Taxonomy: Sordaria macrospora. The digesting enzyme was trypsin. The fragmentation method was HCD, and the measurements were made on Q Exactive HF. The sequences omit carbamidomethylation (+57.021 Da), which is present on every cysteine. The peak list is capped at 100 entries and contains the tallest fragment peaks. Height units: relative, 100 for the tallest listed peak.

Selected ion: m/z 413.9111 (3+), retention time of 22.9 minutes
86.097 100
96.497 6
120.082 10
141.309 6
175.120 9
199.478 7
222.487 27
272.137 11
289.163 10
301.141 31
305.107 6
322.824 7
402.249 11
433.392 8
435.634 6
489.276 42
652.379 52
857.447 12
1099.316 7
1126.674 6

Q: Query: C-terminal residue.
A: Arginine (R)

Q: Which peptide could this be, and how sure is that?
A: ILRPGDVSINR
Est. probability: 99%
Other contenders: nothing close

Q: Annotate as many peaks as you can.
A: {"175.120": "y_1", "289.163": "y_2", "402.249": "y_3", "489.276": "y_4", "857.447": "y_8", "652.379": "b_6", "272.137": "y_2-NH3", "86.097": "imm. L/I"}

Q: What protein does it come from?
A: Cupin type-2 domain-containing protein (SMACR_00526, A0A8S9A5J4), residues 128 to 138.

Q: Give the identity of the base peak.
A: m/z 86.097 is imm. L/I: the immonium ion of leucine or isoleucine.

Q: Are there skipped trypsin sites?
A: None present.